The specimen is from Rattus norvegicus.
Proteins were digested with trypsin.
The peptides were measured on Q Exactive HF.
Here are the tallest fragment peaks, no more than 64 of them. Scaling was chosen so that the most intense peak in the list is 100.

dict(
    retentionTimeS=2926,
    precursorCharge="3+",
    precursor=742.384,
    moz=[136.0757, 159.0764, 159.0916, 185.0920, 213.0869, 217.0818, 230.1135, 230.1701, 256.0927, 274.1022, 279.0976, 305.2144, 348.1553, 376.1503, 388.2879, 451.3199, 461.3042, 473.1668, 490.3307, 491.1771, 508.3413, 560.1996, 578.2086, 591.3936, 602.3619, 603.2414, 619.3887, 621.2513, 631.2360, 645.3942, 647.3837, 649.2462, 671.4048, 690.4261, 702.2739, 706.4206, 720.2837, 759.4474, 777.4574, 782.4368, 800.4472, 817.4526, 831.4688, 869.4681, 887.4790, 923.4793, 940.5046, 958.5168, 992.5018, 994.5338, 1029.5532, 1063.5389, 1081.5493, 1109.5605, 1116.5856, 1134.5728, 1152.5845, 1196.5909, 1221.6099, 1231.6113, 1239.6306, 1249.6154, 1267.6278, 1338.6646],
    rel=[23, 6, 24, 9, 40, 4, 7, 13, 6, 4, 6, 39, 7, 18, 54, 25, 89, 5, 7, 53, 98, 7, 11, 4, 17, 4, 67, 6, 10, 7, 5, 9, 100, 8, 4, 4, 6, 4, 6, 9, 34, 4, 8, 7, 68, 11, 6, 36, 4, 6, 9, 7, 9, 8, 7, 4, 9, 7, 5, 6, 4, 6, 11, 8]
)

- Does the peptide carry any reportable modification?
  Reportable modification: yes; a TMTpro tag on K2 and a TMTpro tag on K14.

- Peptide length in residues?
  14 residues in total.

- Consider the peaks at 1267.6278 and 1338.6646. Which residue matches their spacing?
  Delta = 71.0368; match: alanine (A) (residue mass 71.0371).

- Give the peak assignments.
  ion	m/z
y1+ +K(+304.21)	451.3199
y2+ +G	508.3413
y3+ +Y	671.4048
y4+ +E	800.4472
y5+ +S	887.4790
y6+ +A	958.5168
y7+ +A	1029.5532
y8+ +S	1116.5856
y9+ +D	1231.6113
b2+ +WK(+304.21)	619.3887
b4+ +PD	831.4688
b5+ +Y	994.5338
b6+ +D	1109.5605
b7+ +S	1196.5909
b8+ +A	1267.6278
b9+ +A	1338.6646
y2-H2O+	490.3307
y4-H2O+	782.4368
y5-H2O+	869.4681
y6-H2O+	940.5046
b2-NH3+	602.3619
b8-H2O+	1249.6154
a2+	591.3936
a8+	1239.6306
int SA	159.0764
int PD-CO	185.0920
int PD	213.0869
int SE	217.0818
int SAA	230.1135
int DSA-H2O	256.0927
int DSA	274.1022
int DY	279.0976
int PDY	376.1503
int PDYD	491.1771
int PDYDS	578.2086
int PDYDSA	649.2462
imm. Y	136.0757
imm. W	159.0916
whole tag	305.2144

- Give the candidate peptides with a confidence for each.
  WK(+304.21)PDYDSAASEYGK(+304.21)
Chance of being right: 0.99